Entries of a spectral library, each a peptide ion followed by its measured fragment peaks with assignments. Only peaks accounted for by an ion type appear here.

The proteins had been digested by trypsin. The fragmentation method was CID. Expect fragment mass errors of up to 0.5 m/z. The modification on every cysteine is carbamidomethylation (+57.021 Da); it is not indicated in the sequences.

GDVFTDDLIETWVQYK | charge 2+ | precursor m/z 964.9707
310.29 | 11 y2
420.29 | 11 y3-18
421.28 | 20 y3-17
438.30 | 26 y3
439.31 | 7 y3 13C
537.32 | 47 y4
538.35 | 15 y4 13C
617.40 | 8 b6-18
635.18 | 8 b6
723.42 | 84 y5
724.49 | 27 y5 13C
732.35 | 13 b7-18
750.23 | 8 b7
820.49 | 13 y13-18^2
824.51 | 91 y6
825.52 | 36 y6 13C
829.61 | 17 y13^2
976.64 | 15 b9
1048.56 | 8 y8-18
1066.62 | 100 y8
1067.62 | 55 y8 13C
1105.49 | 34 b10
1106.50 | 18 b10 13C
1179.67 | 24 y9
1180.74 | 20 y9 13C
1206.55 | 29 b11
1207.62 | 19 b11 13C
1294.74 | 24 y10
1295.78 | 15 y10 13C
1374.64 | 19 b12-18
1375.61 | 16 b12-18 13C
1392.68 | 20 b12
1393.65 | 14 b12 13C
1409.72 | 25 y11
1410.79 | 15 y11 13C
1473.67 | 14 b13-18
1474.72 | 12 b13-18 13C
1491.61 | 28 b13
1510.86 | 28 y12
1511.85 | 20 y12 13C
1619.73 | 15 b14
1620.78 | 10 b14 13C
1782.83 | 19 b15
1783.92 | 9 b15 13C
How sure: confident, 99%